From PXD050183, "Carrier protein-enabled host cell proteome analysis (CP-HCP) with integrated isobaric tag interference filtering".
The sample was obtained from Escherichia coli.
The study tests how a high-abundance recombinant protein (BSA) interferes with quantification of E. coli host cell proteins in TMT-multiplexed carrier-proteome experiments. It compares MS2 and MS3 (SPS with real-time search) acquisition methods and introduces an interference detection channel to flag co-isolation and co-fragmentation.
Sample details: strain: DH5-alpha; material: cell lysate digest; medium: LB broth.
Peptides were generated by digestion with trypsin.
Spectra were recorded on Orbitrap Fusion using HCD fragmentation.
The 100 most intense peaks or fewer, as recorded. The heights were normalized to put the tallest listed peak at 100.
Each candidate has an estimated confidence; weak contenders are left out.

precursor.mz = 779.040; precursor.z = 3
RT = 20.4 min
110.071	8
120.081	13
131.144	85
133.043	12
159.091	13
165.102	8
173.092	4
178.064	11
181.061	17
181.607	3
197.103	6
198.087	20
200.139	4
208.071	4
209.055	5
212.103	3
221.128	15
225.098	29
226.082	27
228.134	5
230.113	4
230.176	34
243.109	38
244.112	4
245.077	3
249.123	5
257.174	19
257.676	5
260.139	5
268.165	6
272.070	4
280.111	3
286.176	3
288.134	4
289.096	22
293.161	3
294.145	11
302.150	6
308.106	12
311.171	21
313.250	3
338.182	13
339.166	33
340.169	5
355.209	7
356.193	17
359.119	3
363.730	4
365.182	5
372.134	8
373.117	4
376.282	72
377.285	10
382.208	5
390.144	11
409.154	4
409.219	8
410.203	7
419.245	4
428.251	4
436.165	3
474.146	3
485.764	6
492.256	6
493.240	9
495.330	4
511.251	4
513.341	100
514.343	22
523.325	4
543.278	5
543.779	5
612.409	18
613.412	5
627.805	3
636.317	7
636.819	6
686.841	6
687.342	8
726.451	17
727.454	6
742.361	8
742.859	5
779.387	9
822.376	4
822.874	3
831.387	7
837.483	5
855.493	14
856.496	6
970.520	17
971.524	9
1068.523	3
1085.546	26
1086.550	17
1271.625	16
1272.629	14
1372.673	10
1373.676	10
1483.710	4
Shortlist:
1) QNLATFC[Carbamidomethyl]QTWDDENVHK[TMT6plex] [99%]
Mods: carbamidomethylation on C7 and a TMT 6/10/11-plex tag on K17; Chemical formula: C98[13C]4H152N27[15N]O33S; Theoretical neutral mass: 2334.0902 Da; Matched intensity: 82%; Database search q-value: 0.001; Residues the ladder does not order: Q1-N2, A4-Q8
Assignments: 513.341 = y2 | 131.144 = reporter | 376.282 = y1 | 243.109 = b2 | 339.166 = b3-17 | 225.098 = b2-18 | 226.082 = b2-17 | 1085.546 = y7 | 289.096 = internal C[Carbamidomethyl]Q | 514.343 = y2 M+1 | 257.174 = y2(2+) | 612.409 = y3 | 1086.550 = y7 M+1 | 356.193 = b3 | 970.520 = y6 | 726.451 = y4 | 1271.625 = y8 | 221.128 = internal TF-28 | 1272.629 = y8 M+1 | 855.493 = y5 | 338.182 = b3-18 | 120.081 = immonium F | 159.091 = immonium W | 308.106 = internal FC[Carbamidomethyl] | 133.043 = immonium C(cam) | 390.144 = internal C[Carbamidomethyl]QT | 1372.673 = y9 | 1373.676 = y9 M+1 | 377.285 = y1 M+1 | 971.524 = y6 M+1 | 742.361 = y10-17(2+) | 372.134 = internal C[Carbamidomethyl]QT-18 | 687.342 = y9(2+) M+1 | 110.071 = immonium H | 409.219 = b4-18 | 636.317 = y8(2+) | 410.203 = b4-17 | 856.496 = y5 M+1 | 727.454 = y4 M+1 | 686.841 = y9(2+) | 485.764 = y6(2+) | 268.165 = internal LAT-18 | 636.819 = y8(2+) M+1 | 613.412 = y3 M+1 | 340.169 = b3-17 M+1 | 257.676 = y2(2+) M+1 | 837.483 = y5-18 | 249.123 = internal TF | 228.134 = internal NL | 543.278 = y7(2+) | 543.779 = y7(2+) M+1 | 742.859 = y10-17(2+) M+1 | 260.139 = internal TW-28 | 200.139 = internal NL-28 | 409.154 = internal TFC[Carbamidomethyl] | 173.092 = internal AT | 495.330 = y2-18 | 363.730 = y4(2+) | 428.251 = y5(2+) | 288.134 = internal TW | 419.245 = y5-18(2+) | 1483.710 = y10-17 | 230.113 = internal QT | 244.112 = b2 M+1 | 822.376 = y11-17(2+) | 511.251 = b5-17 | 245.077 = internal DE | 436.165 = internal FC[Carbamidomethyl]Q | 1068.523 = y7-17 | 286.176 = internal LAT | 822.874 = y11-17(2+) M+1 | 212.103 = internal QT-18 | 280.111 = internal FC[Carbamidomethyl]-28 | 359.119 = internal DEN | 474.146 = internal DDEN | 627.805 = y8-17(2+)